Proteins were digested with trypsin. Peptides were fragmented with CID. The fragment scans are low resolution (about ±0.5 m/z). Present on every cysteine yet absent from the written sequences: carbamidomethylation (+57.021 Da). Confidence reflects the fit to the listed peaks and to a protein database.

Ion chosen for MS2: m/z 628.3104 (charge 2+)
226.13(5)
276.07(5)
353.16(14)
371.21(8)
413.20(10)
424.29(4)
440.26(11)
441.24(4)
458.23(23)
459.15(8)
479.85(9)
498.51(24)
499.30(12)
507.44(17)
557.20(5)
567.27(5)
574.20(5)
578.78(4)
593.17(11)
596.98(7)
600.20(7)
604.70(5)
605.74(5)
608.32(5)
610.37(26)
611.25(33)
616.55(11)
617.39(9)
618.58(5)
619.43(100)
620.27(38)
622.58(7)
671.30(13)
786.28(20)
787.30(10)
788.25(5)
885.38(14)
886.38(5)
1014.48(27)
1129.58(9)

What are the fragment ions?
mz,ion
440.26,y4
600.20,y5
671.30,y6
786.28,y7
885.38,y8
507.44,y9++
371.21,b3
226.13,b2-NH3
353.16,b3-H2O
567.27,b5-H2O
557.20,a5
619.43,parent-H2O++
441.24,y4 isotope
787.30,y7 isotope
886.38,y8 isotope

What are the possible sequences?
ELQVDACHGVK
Match confidence: confident, 99%